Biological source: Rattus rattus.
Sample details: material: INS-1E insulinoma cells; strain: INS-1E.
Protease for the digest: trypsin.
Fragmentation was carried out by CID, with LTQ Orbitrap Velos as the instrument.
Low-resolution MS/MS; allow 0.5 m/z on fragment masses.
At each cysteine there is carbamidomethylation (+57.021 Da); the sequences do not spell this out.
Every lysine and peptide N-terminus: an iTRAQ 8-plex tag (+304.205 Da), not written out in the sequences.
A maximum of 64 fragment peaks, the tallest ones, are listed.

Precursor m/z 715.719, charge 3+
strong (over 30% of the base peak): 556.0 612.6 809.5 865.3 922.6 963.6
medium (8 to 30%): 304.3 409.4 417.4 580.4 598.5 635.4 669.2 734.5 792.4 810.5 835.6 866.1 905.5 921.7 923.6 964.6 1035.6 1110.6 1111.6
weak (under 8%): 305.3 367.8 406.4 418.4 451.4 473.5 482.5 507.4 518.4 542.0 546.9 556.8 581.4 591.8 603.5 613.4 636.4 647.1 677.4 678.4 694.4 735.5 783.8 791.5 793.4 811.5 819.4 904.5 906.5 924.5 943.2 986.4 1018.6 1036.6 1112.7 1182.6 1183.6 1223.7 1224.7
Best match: TTQVTQFILDNYIER (prob. 0.99)
Mods: only the fixed ones | Molecular formula: C89[13C]7H153N24[15N]O30 | Matched intensity: 86% | Protein: ATP-dependent DNA/RNA helicase DHX36 (Dhx36, D4A2Z8)
Identified fragments: 304.3 y2, 406.4 b1, 417.4 y3, 507.4 b2, 518.4 y8(2+), 546.9 b7-H2O(2+), 556.0 b7(2+), 580.4 y4, 581.4 y4+i, 591.8 y9(2+), 603.5 b8-H2O(2+), 612.6 b8(2+), 635.4 b3, 636.4 b3+i, 669.2 b9(2+), 677.4 y5-NH3, 678.4 y5-NH3+i, 694.4 y5, 734.5 b4, 735.5 b4+i, 791.5 y6-H2O, 792.4 y6-NH3, 793.4 y6-NH3+i, 809.5 y6, 810.5 y6+i, 835.6 b5, 865.3 b12(2+), 904.5 y7-H2O, 905.5 y7-NH3, 906.5 y7-NH3+i, 921.7 b13(2+), 922.6 y7, 923.6 y7+i, 963.6 b6, 964.6 b6+i, 1018.6 y8-NH3, 1035.6 y8, 1036.6 y8+i, 1110.6 b7, 1111.6 b7+i, 1182.6 y9, 1183.6 y9+i, 1223.7 b8, 1224.7 b8+i